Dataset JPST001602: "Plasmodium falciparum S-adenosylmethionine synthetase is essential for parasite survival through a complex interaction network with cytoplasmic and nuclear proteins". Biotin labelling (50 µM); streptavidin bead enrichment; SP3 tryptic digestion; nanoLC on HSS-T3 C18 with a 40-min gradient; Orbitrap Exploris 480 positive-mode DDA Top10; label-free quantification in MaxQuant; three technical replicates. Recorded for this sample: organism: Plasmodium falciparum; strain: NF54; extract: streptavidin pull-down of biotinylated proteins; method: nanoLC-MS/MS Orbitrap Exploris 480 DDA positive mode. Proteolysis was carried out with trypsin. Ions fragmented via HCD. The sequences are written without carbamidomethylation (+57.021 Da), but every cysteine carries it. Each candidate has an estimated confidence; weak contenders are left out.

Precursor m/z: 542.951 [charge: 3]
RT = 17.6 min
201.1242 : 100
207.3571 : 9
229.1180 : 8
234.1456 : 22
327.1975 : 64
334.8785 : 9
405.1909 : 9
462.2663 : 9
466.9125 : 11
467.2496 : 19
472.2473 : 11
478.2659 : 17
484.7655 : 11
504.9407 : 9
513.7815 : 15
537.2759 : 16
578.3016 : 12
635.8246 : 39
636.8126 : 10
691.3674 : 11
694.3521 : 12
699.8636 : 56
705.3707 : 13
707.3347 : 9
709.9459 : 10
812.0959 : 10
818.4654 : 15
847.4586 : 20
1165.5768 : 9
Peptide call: DIKDEAHIKDEVSK [high]
Mods: none
Monoisotopic mass: 1625.8261 Da
Share of listed intensity explained: 66%
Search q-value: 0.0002
Order not shown by the fragments: D1-I2, K9-D10, E11-V12, S13-K14
Fragment matches:
- a2, 201.12
- b2, 229.12
- y2, 234.15
- b7 2+, 405.19
- y12 3+, 466.91
- y12 3+ 13C, 467.25
- b4, 472.25
- y8 2+, 478.27
- y9 2+, 513.78
- parent-NH3 3+, 537.28
- y10 2+, 578.30
- y11 2+, 635.82
- y12 2+, 699.86
- y6, 705.37
- y7, 818.47
- b10, 1165.58